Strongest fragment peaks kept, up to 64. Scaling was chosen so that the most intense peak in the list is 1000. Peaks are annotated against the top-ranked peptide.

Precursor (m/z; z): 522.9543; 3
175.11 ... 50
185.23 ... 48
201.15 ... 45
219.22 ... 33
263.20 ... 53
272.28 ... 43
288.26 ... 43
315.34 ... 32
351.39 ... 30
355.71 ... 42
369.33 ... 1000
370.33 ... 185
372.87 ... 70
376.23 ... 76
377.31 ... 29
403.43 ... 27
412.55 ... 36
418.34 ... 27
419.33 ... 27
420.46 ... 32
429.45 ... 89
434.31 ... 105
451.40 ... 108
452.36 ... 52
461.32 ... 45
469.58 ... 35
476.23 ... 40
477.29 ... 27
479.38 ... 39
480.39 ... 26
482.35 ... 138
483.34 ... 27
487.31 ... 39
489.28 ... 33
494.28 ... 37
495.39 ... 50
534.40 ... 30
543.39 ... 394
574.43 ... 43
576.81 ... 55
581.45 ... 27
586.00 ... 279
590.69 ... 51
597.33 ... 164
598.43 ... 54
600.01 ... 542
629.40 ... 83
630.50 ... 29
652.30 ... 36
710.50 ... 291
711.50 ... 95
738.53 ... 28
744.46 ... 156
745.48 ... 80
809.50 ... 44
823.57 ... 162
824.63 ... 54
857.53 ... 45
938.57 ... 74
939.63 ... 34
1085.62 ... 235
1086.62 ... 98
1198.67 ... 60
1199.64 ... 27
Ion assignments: y1 +R (175.11), y2 +P (272.28), y3 +P (369.33), y3^2 (185.23), y4 +I (482.35), y5 +M[Oxidation] (629.40), y5^2 (315.34), y6 +D (744.46), y6^2 (372.87), y7 +L (857.53), y7^2 (429.45), b1 +[iTRAQ8plex]-E (434.31), b2 +Y (597.33), b3 +L (710.50), b4 +L (823.57), b5 +D (938.57), b6 +M[Oxidation] (1085.62), b6^2 (543.39), b7 +I (1198.67), b7^2 (600.01), y3 M+1 (370.33), y4 M+1 (483.34), b2 M+1 (598.43), y5 M+1 (630.50), b3 M+1 (711.50), y6 M+1 (745.48), b4 M+1 (824.63), b5 M+1 (939.63), b6 M+1 (1086.62), b7 M+1 (1199.64)
Best hit: [iTRAQ8plex]-EYLLDM[Oxidation]IPPR 99%
Modified residues: an iTRAQ 8-plex tag on the N-terminus and oxidation on M6
Chemical formula: C64[13C]7H115N16[15N]O20S
Error: -1.2 ppm
Share of listed intensity explained: 73%
Cleavages seen: 9 of 9
Order not shown by the fragments: none

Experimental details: Sample from Rattus rattus. Conditions of this sample: material: INS-1E insulinoma cells; strain: INS-1E. Proteolysis was carried out with trypsin. These are CID spectra acquired on LTQ Orbitrap Velos. MS2 resolution: low (0.5 m/z tolerance).